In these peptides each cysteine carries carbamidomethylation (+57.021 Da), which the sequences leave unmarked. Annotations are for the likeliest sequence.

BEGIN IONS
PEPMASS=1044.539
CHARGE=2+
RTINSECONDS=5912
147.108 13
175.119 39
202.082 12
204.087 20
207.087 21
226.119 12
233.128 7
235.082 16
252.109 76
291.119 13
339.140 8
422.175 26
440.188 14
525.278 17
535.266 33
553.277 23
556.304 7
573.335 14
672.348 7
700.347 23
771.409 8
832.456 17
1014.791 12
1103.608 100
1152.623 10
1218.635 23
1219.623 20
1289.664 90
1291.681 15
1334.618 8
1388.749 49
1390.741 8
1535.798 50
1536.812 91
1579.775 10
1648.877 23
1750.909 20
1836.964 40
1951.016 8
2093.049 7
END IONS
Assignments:
y1 +R	175.12
y5	573.34
y8 +SAT	832.46
y11 +ASI	1103.61
y12 +D	1218.64
y13 +A	1289.66
y14 +V	1388.75
y15 +F	1535.80
y16 +I	1648.88
y18 +ST	1836.96
y19 +N	1951.02
b2 +HN	252.11
b3 +S	339.14
b4 +T	440.19
b5 +I	553.28
b6 +F	700.35
y5-NH3	556.30
b2-NH3	235.08
b4-H2O	422.18
b5-H2O	535.27
a5	525.28
a6	672.35
int NS	202.08
y15 isotope	1536.81
Best candidate: HNSTIFVADASISATPTVTR
Certainty: 0.99
PTMs: none
Chemical formula: C90H146N26O31
Explained intensity: 80%
Backbone bonds with an ion: 12 of 19
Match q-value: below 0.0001
Source protein: Actin-related protein 2/3 complex subunit (A0A5K4F1Q8)
Taxon: Schistosoma mansoni
Precursor neutral mass: 2087.063 Da

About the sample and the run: Derived from Schistosoma mansoni. The digestion used trypsin.